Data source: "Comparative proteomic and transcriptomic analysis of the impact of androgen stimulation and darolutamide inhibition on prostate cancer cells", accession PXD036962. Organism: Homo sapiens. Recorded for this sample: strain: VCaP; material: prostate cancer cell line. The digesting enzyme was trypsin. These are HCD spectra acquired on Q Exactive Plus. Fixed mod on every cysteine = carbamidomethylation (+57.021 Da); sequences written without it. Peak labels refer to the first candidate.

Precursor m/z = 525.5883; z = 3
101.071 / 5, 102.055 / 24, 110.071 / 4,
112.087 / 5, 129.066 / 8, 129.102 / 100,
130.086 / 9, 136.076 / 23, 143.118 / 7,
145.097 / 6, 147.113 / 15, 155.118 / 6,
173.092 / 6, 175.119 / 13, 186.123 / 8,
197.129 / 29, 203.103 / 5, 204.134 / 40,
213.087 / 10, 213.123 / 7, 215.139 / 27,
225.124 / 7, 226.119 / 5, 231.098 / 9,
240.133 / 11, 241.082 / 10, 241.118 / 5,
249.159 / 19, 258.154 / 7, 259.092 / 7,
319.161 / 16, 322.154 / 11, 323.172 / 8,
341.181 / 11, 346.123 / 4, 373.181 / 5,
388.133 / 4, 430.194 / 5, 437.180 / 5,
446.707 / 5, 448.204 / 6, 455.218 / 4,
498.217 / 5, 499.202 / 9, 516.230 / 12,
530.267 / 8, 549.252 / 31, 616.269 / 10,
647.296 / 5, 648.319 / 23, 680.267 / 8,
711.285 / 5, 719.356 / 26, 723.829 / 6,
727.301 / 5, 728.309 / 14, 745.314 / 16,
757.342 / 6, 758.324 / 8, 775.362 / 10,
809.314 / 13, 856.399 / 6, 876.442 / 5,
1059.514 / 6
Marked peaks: 147.113 is y1 +K, 204.134 is y2 +G, 319.161 is y3 +D, 448.204 is y4 +E, 549.252 is y5 +T, 648.319 is y6 +V, 719.356 is y7 +A, 530.267 is y10++ +PDK, 723.829 is y13++ +EEE, 516.230 is b4, 728.309 is b6 +PD, 856.399 is b7 +K, 129.102 is y1-H2O, 130.086 is y1-NH3, 186.123 is y2-H2O, 430.194 is y4-H2O, 240.133 is b2-H2O, 241.118 is b2-NH3, 498.217 is b4-H2O, 499.202 is b4-NH3, 711.285 is b6-NH3, 455.218 is b8-H2O++, 341.181 is int. PDK, 346.123 is int. TED, 388.133 is int. EEE, 102.055 is imm(E)
Proposed sequence: KEEEPDKAVTEDGK - confident, 99%
Formula: C65H107N17O28; Monoisotopic mass: 1573.7471 Da; Mass error: -2.6 ppm; Intensity explained: 54%; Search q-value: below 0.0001; From protein: Pre-mRNA-splicing factor ATP-dependent RNA helicase PRP16 (DHX38, Q92620); Position in protein: 483-496; Neutral mass: 1573.743 Da; Order not shown by the fragments: P5-D6